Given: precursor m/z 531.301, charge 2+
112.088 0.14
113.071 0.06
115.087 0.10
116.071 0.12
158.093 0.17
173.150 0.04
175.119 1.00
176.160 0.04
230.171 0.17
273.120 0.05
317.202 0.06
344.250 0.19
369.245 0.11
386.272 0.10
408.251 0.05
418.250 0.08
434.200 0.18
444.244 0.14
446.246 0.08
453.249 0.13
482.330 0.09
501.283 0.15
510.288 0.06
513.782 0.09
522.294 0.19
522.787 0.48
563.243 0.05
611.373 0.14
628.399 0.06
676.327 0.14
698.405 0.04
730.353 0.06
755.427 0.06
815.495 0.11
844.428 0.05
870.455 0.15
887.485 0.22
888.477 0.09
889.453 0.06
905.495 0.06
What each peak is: 112.088 R-NH3 immonium | 158.093 y1-NH3 | 175.119 y1 | 230.171 whole tag | 273.120 y2-NH3 | 386.272 b1 | 434.200 y4 | 444.244 b6^2 | 482.330 b2-NH3 | 522.294 prec-H2O^2 | 522.787 prec-NH3^2 | 563.243 y5 | 611.373 b3-NH3 | 628.399 b3 | 676.327 y6 | 698.405 b4-NH3 | 755.427 b5-NH3 | 870.455 b6-NH3 | 887.485 b6
Top hit: [TMT6plex]-RLESGDR 95%
Elemental formula: C40[13C]4H77N14[15N]O15 | Monoisotopic mass: 1060.5828 Da | Bonds covered: 4 of 6 | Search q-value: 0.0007 | Source protein: Myomesin-3 (Myom3, A2ABU4)

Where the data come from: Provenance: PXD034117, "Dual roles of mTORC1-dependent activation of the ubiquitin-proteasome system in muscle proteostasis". Biological source: Mus musculus. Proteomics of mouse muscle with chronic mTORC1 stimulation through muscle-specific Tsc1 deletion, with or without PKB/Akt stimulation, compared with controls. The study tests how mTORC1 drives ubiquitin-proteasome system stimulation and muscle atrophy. Sample conditions: material: skeletal muscle. Peptides were produced with trypsin as the protease. Acquired on Q Exactive HF.